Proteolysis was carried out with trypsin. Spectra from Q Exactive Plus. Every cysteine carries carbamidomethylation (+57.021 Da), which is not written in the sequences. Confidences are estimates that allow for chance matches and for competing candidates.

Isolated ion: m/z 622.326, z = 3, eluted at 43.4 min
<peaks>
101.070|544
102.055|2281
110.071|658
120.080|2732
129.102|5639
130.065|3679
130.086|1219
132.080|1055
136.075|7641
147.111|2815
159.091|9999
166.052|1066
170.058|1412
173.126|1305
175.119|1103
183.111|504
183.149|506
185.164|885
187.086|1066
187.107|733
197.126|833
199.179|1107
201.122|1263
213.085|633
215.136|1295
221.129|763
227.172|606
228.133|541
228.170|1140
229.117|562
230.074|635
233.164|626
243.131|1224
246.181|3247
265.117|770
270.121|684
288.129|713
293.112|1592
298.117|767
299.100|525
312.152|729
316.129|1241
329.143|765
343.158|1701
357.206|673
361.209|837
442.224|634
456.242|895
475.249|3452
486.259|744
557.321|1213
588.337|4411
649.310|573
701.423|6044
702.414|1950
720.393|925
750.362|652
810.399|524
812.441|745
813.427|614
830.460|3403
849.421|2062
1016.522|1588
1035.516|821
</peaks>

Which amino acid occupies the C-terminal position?
Residue: lysine (K).

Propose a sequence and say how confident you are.
VKETVYEWELLNDVK
Est. probability: 99%

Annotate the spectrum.
159.091,imm W
136.075,imm Y
701.423,y(6)
129.102,y(1)-H2O
588.337,y(5)
475.249,y(4)
830.460,y(7)
246.181,y(2)
147.111,y(1)
102.055,imm E
849.421,b(7)
343.158,LND internal
293.112,YE internal
1016.522,y(8)
173.126,TV-CO internal
201.122,TV internal
316.129,EW internal
243.131,EL internal
130.086,y(1)-NH3
557.321,b(5)
228.170,b(2)
720.393,b(6)
456.242,LLND internal
361.209,y(3)
1035.516,b(8)
265.117,YE-CO internal
298.117,EW-H2O internal
329.143,NDV internal
812.441,y(7)-H2O
357.206,b(3)
813.427,y(7)-NH3
228.133,LN internal
810.399,b(13) 2+
183.111,TV-H2O internal

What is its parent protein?
Endoplasmin homolog (HSP90-7, Q9STX5), residues 331 to 345; the same sequence is also encoded elsewhere (other genes: 3).

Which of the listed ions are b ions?
b2, b3, b5, b6, b7, b8 and b13.

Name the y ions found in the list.
y1, y2, y3, y4, y5, y6, y7 and y8.